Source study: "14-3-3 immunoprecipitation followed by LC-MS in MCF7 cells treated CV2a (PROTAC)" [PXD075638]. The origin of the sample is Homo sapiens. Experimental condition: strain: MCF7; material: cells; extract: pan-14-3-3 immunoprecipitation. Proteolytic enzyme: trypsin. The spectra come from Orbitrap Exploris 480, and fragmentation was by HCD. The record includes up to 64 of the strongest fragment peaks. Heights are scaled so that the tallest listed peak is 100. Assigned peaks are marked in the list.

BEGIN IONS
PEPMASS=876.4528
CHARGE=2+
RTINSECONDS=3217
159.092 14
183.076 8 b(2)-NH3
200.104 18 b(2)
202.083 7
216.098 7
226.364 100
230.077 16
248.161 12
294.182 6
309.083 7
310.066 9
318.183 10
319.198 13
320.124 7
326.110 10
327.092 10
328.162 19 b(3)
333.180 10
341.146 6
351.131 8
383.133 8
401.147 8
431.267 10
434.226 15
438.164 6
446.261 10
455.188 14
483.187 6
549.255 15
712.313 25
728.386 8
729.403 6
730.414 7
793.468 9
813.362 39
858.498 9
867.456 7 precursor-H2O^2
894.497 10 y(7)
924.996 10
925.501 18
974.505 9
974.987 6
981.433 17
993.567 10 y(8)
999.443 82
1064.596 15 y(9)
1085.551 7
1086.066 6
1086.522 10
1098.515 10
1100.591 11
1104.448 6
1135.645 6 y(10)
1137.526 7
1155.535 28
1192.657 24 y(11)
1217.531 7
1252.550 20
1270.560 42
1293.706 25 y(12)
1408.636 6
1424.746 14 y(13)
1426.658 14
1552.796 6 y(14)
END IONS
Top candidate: AQQMTGAAVQTYLLEK
Certainty: confident
Mods: none | Chemical formula: C76H126N20O25S | Monoisotopic mass: 1750.8924 Da | Intensity explained: 17% | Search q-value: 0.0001 | Protein: Unconventional myosin-XIX (MYO19, Q96H55) | Residues: 207-222 | Taxon: Homo sapiens | Order not shown by the fragments: A1-Q2, Q10-K16